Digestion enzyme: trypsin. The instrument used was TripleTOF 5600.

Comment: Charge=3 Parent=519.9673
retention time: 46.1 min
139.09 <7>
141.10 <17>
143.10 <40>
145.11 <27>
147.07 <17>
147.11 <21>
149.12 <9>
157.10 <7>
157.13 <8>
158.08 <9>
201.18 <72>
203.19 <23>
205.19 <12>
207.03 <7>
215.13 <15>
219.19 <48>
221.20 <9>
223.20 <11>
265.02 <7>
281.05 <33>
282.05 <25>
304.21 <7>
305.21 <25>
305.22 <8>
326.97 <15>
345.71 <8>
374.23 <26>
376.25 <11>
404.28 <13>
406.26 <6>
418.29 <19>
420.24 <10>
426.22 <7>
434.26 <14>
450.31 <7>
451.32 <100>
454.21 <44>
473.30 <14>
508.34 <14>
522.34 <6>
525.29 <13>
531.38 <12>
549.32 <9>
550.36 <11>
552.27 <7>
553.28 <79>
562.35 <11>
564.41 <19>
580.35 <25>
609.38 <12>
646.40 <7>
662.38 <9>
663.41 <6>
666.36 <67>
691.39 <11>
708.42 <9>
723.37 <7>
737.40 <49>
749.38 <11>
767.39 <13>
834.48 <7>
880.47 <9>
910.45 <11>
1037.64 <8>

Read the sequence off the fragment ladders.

Precursor m/z 519.9673, charge 3+, neutral mass 1556.880 Da.

From a start of water plus a proton (19.018), the y ions read from the C-terminal end:
y1 451.32: +432.30 = K(+304.21)
y2 580.35: +129.03 = E
y3 708.42: +128.07 = Q
Gap from the last y ion to MH+: 849.47 = an unread stretch

b series (read from the N-terminus; start 1.007, a proton):
b1 454.21: +453.20 = C(+45.99) with the terminal +304.21
b2 553.28: +99.07 = V
b3 666.36: +113.08 = L/I
b4 737.40: +71.04 = A

Joining the ladders at b 737.40 and y 708.42: 113.07 = L/I

The peptide matched here is [+304.2054]-C[+45.9877]VIALQEK[+304.2054]; its mass is calculated as 1556.888 Da. These steps cannot tell L from I.

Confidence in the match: almost certain, 99%
Labelled peaks:
ion	m/z
y1	451.32
y2	580.35
y3	708.42
b1	454.21
b2	553.28
b3	666.36
b4	737.40
y2-H2O	562.35
y3-NH3	691.39
y3-H2O 2+	345.71
a1	426.22
a2	525.29